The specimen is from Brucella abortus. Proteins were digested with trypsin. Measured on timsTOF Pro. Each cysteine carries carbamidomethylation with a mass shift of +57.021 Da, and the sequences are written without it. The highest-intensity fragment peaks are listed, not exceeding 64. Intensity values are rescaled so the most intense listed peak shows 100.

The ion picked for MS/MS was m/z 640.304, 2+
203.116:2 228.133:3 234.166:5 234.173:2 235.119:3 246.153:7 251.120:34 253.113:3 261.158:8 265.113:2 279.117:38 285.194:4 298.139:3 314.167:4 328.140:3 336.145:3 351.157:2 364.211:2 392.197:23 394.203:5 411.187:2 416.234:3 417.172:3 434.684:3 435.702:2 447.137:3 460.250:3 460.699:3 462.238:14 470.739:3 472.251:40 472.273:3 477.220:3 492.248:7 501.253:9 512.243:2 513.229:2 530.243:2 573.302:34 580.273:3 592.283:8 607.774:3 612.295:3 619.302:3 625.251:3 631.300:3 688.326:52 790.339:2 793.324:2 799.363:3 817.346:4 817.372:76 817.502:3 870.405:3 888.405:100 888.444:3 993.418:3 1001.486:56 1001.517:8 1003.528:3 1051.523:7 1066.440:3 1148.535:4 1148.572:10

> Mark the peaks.
888.405 y8; 817.372 y7; 1001.486 y9; 688.326 y6; 472.251 y4; 279.117 b2; 251.120 a2; 573.302 y5; 392.197 b3; 1148.572 y10; 501.253 y9²⁺; 592.283 b5; 261.158 int(FL); 246.153 y2; 492.248 y9-H2O²⁺; 870.405 y8-H2O; 799.363 y7-H2O; 631.300 prec-H2O²⁺; 298.139 int(PEA); 435.702 y8-H2O²⁺; 364.211 a3; 790.339 b7-H2O

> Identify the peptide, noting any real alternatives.
#1 MFLAEDTPEAR - 99%

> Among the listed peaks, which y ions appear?
y2, y4, y5, y6, y7, y8, y9 and y10.

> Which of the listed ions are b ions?
b2, b3 and b5.